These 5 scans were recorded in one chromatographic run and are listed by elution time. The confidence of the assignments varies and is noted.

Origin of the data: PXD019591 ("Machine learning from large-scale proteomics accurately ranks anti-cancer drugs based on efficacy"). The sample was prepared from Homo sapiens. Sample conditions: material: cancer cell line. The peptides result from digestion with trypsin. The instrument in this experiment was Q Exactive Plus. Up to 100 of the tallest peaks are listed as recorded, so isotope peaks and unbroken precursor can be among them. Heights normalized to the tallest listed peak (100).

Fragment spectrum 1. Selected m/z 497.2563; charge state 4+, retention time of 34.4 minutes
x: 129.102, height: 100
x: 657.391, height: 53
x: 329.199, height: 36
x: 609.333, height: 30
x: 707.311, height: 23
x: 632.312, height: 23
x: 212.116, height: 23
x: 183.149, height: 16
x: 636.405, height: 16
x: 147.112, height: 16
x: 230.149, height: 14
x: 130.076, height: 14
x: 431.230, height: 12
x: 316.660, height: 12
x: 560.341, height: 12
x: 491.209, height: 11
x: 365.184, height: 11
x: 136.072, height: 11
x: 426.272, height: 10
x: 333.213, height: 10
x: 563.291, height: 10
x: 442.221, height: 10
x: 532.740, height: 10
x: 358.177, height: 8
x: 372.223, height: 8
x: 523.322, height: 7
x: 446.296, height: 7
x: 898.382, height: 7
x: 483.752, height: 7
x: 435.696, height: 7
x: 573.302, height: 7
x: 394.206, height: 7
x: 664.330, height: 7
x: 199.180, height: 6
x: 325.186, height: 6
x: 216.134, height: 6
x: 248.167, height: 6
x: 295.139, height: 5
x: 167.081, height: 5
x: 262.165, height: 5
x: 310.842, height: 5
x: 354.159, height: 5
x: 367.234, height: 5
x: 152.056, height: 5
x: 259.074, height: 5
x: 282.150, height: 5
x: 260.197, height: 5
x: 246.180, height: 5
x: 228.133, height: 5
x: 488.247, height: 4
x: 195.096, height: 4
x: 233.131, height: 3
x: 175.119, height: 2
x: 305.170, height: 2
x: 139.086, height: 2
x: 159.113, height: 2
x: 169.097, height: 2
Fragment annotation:
mz,ion
147.112,y1 +K
246.180,y2 +V
333.213,y3 +S
446.296,y4 +I
560.341,y5 +N
657.391,y6 +P
329.199,y6^2
230.149,b2 +TK
129.102,y1-H2O
431.230,b8-H3PO4^2
325.186,int PNI
563.291,int PPRPD
Matches:
#1 TKPPRPDS(ph)PATTPNISVK (confidence 90%)

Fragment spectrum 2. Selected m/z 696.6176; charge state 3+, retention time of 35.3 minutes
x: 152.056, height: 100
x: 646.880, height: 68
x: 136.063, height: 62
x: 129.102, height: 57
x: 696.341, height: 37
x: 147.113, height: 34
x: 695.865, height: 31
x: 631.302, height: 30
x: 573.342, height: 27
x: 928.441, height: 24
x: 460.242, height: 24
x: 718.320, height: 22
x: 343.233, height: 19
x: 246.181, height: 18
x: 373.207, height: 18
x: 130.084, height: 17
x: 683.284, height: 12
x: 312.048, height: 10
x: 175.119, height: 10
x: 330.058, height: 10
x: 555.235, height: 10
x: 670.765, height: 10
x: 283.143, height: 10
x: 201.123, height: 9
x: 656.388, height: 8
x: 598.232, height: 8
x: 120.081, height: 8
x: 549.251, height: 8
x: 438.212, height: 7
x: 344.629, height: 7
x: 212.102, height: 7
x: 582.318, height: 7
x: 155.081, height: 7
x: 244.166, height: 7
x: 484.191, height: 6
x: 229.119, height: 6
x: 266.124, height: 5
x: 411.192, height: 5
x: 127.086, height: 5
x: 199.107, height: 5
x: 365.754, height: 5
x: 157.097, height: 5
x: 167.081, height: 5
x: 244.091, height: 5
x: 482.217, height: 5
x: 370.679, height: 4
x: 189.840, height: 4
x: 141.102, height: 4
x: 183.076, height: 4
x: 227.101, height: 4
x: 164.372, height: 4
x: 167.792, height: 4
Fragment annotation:
mz,ion
147.113,y1 +K
246.181,y2 +V
573.342,y5 +PMV
370.679,y6^2 +S(ph)
484.191,b4
555.235,b5 +A
683.284,b6 +Q
129.102,y1-H2O
130.084,y1-NH3
718.320,y13-H3PO4^2
155.081,b2-CH4SO
Matches:
#1 AM(ox)HQAQTMEGC(cam)SS(ph)PMVVK (confidence 65%)
#2 AM(ox)HQAQTMEGC(cam)S(ph)SPMVVK (confidence 15%)
#3 AM(ox)HQAQT(ph)MEGC(cam)SSPMVVK (confidence 5%)

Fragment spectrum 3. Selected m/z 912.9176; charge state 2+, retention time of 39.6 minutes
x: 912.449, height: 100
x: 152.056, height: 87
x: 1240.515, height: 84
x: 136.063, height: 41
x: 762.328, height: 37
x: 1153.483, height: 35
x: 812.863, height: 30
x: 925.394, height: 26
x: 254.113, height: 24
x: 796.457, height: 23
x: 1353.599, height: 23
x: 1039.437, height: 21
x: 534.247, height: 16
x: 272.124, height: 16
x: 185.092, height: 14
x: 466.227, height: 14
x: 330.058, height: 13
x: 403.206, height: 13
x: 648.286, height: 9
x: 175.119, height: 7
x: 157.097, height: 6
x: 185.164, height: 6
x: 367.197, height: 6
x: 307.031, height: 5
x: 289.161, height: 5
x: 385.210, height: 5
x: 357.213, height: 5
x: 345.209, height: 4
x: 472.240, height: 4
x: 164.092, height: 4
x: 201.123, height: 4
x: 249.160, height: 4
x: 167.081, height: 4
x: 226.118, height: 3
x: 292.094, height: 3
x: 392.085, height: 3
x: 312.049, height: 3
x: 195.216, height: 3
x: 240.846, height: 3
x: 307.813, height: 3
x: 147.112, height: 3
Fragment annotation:
mz,ion
175.119,y1 +R
289.161,y2 +N
403.206,y3 +N
534.247,y4 +M
648.286,y5 +N
762.328,y6 +N
925.394,y7 +Y
1039.437,y8 +N
1153.483,y9 +N
1240.515,y10 +S
1353.599,y11 +L
812.863,y14^2 +PSS
201.123,b2 +IS
385.210,b4 +PS
472.240,b5 +S
367.197,b4-H2O
357.213,a4
157.097,int SP-CO
167.081,int SP-H2O
185.092,int SP
254.113,int SPS-H2O
272.124,int SPS
Matches:
#1 ISPSSLSNNYNNMNNR (confidence 99%)

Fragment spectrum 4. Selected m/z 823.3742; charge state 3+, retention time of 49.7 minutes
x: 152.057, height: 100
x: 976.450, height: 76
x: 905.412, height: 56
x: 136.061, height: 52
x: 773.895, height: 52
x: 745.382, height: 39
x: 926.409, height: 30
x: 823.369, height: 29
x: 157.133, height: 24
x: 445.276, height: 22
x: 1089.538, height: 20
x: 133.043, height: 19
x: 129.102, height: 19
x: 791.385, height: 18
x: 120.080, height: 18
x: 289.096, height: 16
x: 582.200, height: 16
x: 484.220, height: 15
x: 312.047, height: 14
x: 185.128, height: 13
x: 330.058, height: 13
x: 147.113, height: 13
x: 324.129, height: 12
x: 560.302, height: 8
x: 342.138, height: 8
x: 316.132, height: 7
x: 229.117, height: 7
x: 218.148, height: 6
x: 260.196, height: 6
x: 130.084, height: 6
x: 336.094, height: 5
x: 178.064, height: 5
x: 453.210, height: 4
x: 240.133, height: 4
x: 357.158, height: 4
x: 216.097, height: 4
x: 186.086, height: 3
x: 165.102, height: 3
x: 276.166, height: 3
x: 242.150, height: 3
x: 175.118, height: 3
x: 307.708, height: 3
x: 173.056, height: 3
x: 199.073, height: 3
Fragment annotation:
mz,ion
147.113,y1 +K
260.196,y2 +L
445.276,y4 +GQ
560.302,y5 +D
745.382,y7 +GQ
905.412,y8 +C(cam)
453.210,y8^2
976.450,y9 +A
1089.538,y10 +L
185.128,b2 +AL
129.102,y1-H2O
130.084,y1-NH3
926.409,b9-H2O
157.133,a2
823.369,precursor^3
173.056,int DG
186.086,int GQ
242.150,int QL
289.096,int C(cam)Q
120.080,imm F
133.043,imm C(cam)
Matches:
#1 ALSAVHS(ph)PTFC(cam)QLAC(cam)GQDGQLK (confidence 70%)
#2 ALS(ph)AVHSPTFC(cam)QLAC(cam)GQDGQLK (confidence 15%)
#3 anything else (confidence 15%)

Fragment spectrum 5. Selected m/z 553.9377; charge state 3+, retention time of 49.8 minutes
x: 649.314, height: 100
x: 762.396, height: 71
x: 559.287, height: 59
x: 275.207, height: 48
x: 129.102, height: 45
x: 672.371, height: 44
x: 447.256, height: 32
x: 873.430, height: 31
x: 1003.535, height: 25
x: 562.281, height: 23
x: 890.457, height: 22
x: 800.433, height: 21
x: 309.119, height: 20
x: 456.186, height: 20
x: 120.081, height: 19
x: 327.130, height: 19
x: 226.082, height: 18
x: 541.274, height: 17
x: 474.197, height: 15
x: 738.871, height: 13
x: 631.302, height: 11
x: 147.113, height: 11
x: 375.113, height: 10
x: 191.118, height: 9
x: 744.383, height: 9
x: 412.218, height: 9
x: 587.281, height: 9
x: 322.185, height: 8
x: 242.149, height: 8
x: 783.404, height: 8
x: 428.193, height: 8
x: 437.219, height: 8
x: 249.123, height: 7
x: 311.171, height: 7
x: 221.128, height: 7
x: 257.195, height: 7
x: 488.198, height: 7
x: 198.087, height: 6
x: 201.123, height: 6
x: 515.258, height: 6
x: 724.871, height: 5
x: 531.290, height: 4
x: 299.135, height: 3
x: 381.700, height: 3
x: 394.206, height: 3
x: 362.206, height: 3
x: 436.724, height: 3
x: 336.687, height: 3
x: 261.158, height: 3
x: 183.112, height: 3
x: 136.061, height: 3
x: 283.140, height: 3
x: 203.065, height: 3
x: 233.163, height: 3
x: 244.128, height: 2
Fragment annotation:
mz,ion
147.113,y1 +K
275.207,y2 +K
447.256,y4 +GD
562.281,y5 +D
649.314,y6 +S
762.396,y7 +L
381.700,y7^2
890.457,y8 +Q
1003.535,y9 +L
201.123,b2 +LS
129.102,y1-H2O
257.195,y2-H2O
631.302,y6-H2O
744.383,y7-H2O
873.430,y8-NH3
436.724,y8-H2O^2
437.219,y8-NH3^2
724.871,y13-H3PO4^2
183.112,b2-H2O
311.171,b3-H2O
412.218,b4-H3PO4
559.287,b5-H3PO4
672.371,b6-H3PO4
800.433,b7-H3PO4
203.065,int SD
233.163,int FL-CO
242.149,int LQ
244.128,int DK
261.158,int FL
375.113,int SDGD
120.081,imm F
Matches:
#1 LSQT(ph)FLQLSDGDKK (confidence 50%)
#2 LS(ph)QTFLQLSDGDKK (confidence 45%)